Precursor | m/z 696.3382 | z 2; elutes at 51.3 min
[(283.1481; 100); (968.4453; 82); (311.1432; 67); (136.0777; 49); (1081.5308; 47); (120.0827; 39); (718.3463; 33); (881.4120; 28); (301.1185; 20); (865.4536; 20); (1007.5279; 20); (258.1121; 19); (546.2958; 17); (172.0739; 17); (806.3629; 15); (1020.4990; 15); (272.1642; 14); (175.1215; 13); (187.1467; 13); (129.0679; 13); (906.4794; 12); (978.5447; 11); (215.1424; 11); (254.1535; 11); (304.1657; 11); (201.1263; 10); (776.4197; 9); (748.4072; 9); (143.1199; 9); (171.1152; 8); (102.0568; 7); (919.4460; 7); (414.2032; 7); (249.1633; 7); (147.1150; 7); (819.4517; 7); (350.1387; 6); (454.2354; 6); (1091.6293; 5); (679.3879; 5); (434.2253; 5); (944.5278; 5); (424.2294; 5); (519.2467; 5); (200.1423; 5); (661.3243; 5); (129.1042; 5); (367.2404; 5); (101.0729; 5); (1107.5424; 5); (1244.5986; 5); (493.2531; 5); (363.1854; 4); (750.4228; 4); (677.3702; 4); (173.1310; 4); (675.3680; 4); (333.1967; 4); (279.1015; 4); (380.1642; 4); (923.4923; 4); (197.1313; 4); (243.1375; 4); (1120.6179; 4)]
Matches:
#1 FYISYGDLEER: secure, 99%
Mods: none
Elemental formula: C64H90N14O21
Calculated mass: 1390.6405 Da
Intensity explained: 59%
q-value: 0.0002
Protein: Adapter protein MecA (mecA, A0A1D2L7U5)
Organism: Brochothrix thermosphacta
Measured neutral mass: 1390.662 Da
Fragment ions: 283.1481 is a2; 968.4453 is y8; 311.1432 is b2; 136.0777 is immonium Y; 1081.5308 is y9; 120.0827 is immonium F; 718.3463 is y6; 881.4120 is y7; 546.2958 is y4; 175.1215 is y1; 215.1424 is LE-CO internal; 304.1657 is y2; 201.1263 is IS internal; 102.0568 is immonium E; 424.2294 is b3; 661.3243 is y5; 1244.5986 is y10; 493.2531 is b4-H2O; 173.1310 is IS-CO internal; 243.1375 is LE internal
Likely interfering peptide: GITITSAATTAAWK, charge 2, m/z 696.39; its peaks: 147.1150 is y1; 171.1152 is b2; 272.1642 is b3; 333.1967 is y2; 677.3702 is y6; 748.4072 is y7; 819.4517 is y8; 906.4794 is y9; 1007.5279 is y10; 1120.6179 is y11

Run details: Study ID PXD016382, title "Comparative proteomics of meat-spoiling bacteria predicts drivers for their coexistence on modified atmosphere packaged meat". Experimental condition: material: bacterial cells; medium: meat simulation medium; time: exponential growth phase. Proteins were cut into peptides with trypsin. Instrument and fragmentation method: Q Exactive HF-X, HCD.